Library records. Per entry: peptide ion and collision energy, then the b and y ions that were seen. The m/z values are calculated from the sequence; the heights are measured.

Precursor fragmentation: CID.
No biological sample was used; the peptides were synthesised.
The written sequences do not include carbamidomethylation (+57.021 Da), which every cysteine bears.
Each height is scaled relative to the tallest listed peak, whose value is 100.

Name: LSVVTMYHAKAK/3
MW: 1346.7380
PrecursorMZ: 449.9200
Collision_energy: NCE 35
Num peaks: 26
147.113 2 y1
201.123 19 b2
209.145 1 y4(2+)
218.150 1 y2
300.192 2 b3
346.245 1 y3
359.206 2 y6(2+)
399.260 4 b4
417.282 2 y4
424.726 14 y7(2+)
466.239 2 b8(2+)
475.250 28 y8(2+)
500.308 1 b5
524.784 46 y9(2+)
554.341 1 y5
565.805 12 b10(2+)
574.318 100 y10(2+)
601.324 4 b11(2+)
617.834 55 y11(2+)
631.348 1 b6
717.404 1 y6
794.412 1 b7
848.445 1 y7
931.471 1 b8
949.492 1 y8
1002.508 1 b9

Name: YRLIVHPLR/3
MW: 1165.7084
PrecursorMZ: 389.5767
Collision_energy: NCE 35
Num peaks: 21
175.119 42 y1
193.132 21 y3(2+)
217.132 1 b3(2+)
261.661 23 y4(2+)
288.203 10 y2
311.195 5 y5(2+)
320.172 2 b2
323.208 1 b5(2+)
385.256 100 y3
424.279 3 y7(2+)
433.256 3 b3
440.264 1 b7(2+)
496.806 2 b8(2+)
502.330 1 y8(2+)
522.315 18 y4
546.340 16 b4
621.383 3 y5
645.408 83 b5
734.467 1 y6
782.467 11 b6
879.520 1 b7

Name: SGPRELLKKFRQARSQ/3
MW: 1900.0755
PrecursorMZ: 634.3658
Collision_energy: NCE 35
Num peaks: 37
231.127 4 y4(2+)
234.108 3 y2
242.114 5 b3
264.132 2 b5(2+)
295.156 3 y5(2+)
320.674 1 b6(2+)
373.207 21 y6(2+)
377.216 4 b7(2+)
390.210 12 y3
398.215 16 b4
441.264 8 b8(2+)
446.741 28 y7(2+)
461.247 17 y4
505.311 33 b9(2+)
510.789 33 y8(2+)
527.257 47 b5
574.836 100 y9(2+)
578.846 29 b10(2+)
589.305 69 y5
640.341 15 b6
656.896 54 b11(2+)
687.920 73 y11(2+)
745.406 27 y6
752.441 73 y12(2+)
753.425 87 b7
756.444 46 b13(2+)
830.492 11 y13(2+)
834.494 30 b14(2+)
878.010 96 b15(2+)
879.018 33 y14(2+)
881.520 66 b8
892.475 7 y7
907.529 3 y15(2+)
1009.615 14 b9
1148.665 1 y9
1156.684 1 b10
1261.749 1 y10

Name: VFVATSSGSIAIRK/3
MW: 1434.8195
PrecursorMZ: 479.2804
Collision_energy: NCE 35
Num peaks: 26
147.113 1 y1
152.111 1 y2(2+)
244.171 1 y4(2+)
247.144 15 b2
303.214 1 y2
344.229 1 y6(2+)
346.213 4 b3
372.740 1 y7(2+)
416.256 1 y8(2+)
416.298 1 y3
417.250 1 b4
459.772 3 y9(2+)
487.335 1 y4
510.296 4 y10(2+)
518.297 1 b5
545.814 25 y11(2+)
595.349 100 y12(2+)
600.419 1 y5
605.329 1 b6
645.364 1 b13(2+)
668.883 10 y13(2+)
687.451 1 y6
692.361 1 b7
744.473 1 y7
831.505 1 y8
918.537 1 y9

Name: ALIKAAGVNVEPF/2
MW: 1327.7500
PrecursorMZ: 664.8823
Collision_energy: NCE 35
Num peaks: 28
263.139 58 y2
298.213 1 b3
313.205 1 b7(2+)
392.182 7 y3
419.761 1 b9(2+)
426.307 1 b4
469.295 2 b10(2+)
491.250 1 y4
497.345 2 b5
516.280 1 y10(2+)
533.816 4 b11(2+)
568.382 14 b6
572.822 7 y11(2+)
582.343 3 b12(2+)
605.293 45 y5
625.403 3 b7
629.364 1 y12(2+)
704.361 2 y6
724.472 76 b8
761.383 8 y7
832.420 2 y8
838.515 5 b9
903.457 4 y9
937.583 18 b10
1031.552 3 y10
1066.625 100 b11
1144.636 1 y11
1163.678 1 b12

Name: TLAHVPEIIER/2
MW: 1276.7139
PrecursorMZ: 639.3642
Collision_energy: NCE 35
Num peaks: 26
215.139 1 b2
261.655 1 b5(2+)
286.176 1 b3
304.162 1 y2
310.182 1 b6(2+)
378.716 1 y6(2+)
417.246 1 y3
423.235 12 b4
428.250 1 y7(2+)
431.245 1 b8(2+)
496.780 16 y8(2+)
522.303 39 b5
530.330 3 y4
532.298 21 y9(2+)
552.308 1 b10(2+)
588.840 1 y10(2+)
619.356 1 b6
659.372 1 y5
748.399 2 b7
756.425 100 y6
855.493 24 y7
861.483 1 b8
974.567 1 b9
992.552 5 y8
1063.589 4 y9
1103.609 2 b10

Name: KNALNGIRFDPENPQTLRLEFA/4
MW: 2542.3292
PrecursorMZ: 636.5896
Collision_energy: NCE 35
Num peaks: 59
237.123 26 y2
243.145 1 b2
271.158 1 b5(2+)
289.843 1 b8(3+)
314.182 1 b3
318.179 1 y5(2+)
356.211 1 b7(2+)
366.166 2 y3
374.721 1 y6(2+)
377.209 1 b10(3+)
409.560 1 b11(3+)
425.245 1 y7(2+)
427.266 1 b4
434.262 1 b8(2+)
452.574 2 b12(3+)
479.250 9 y4
489.274 1 y8(2+)
490.588 1 b13(3+)
507.796 1 b9(2+)
537.801 33 y9(2+)
541.309 1 b5
565.309 18 b10(2+)
565.625 18 b15(3+)
594.822 5 y10(2+)
598.331 1 b6
599.308 19 b16(3+)
611.648 2 y15(3+)
613.836 2 b11(2+)
635.351 1 y5
637.002 1 b17(3+)
649.343 1 y16(3+)
659.344 1 y11(2+)
668.350 1 y17(3+)
678.357 18 b12(2+)
706.364 1 y18(3+)
707.870 1 y12(2+)
711.415 1 b7
726.731 38 b19(3+)
735.378 65 b13(2+)
744.059 1 y19(3+)
748.435 8 y6
767.738 1 y20(3+)
769.745 3 b20(3+)
783.905 1 b14(2+)
805.752 1 y21(3+)
818.768 100 b21(3+)
847.934 2 b15(2+)
849.483 12 y7
867.516 1 b8
898.458 2 b16(2+)
916.968 1 y15(2+)
973.510 1 y16(2+)
977.541 1 y8
1014.584 1 b9
1074.594 2 y9
1129.611 1 b10
1188.637 1 y10
1227.648 1 b21(2+)
1317.680 1 y11